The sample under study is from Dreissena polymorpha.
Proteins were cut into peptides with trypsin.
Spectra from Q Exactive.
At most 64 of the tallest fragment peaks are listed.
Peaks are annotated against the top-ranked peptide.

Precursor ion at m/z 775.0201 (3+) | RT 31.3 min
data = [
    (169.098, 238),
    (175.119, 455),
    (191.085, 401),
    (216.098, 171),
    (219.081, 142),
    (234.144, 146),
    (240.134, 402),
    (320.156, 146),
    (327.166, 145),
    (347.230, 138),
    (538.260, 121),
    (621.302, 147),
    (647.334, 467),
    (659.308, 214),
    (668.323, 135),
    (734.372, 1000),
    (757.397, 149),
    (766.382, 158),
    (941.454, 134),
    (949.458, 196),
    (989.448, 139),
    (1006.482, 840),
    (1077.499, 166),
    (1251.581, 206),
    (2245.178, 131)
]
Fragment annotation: y2 +SK (234.144); y3 +L (347.230); y6 +GDQ (647.334); y7 +S (734.372); y9 +SQ (949.458); y10 +G (1006.482); y13 +SSA (1251.581); b2 +SM (219.081); y10-17 (989.448); a2 (191.085); int PA (169.098); int NT (216.098); int PAA (240.134); int PAAS (327.166); int PAASPN (538.260)
Peptide candidates:
1. SMPAASPNTSQSSAGSQSGDQLSK 0.90
Modified residues: none
Chemical formula: C91H151N29O40S
Monoisotopic mass: 2322.0394 Da
Error: -0.4 ppm
Backbone bonds with an ion: 8 of 23
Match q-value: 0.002
Order not shown by the fragments: S1-M2, P3-Q11, S12-A14, S16-Q17, G19-Q21, S23-K24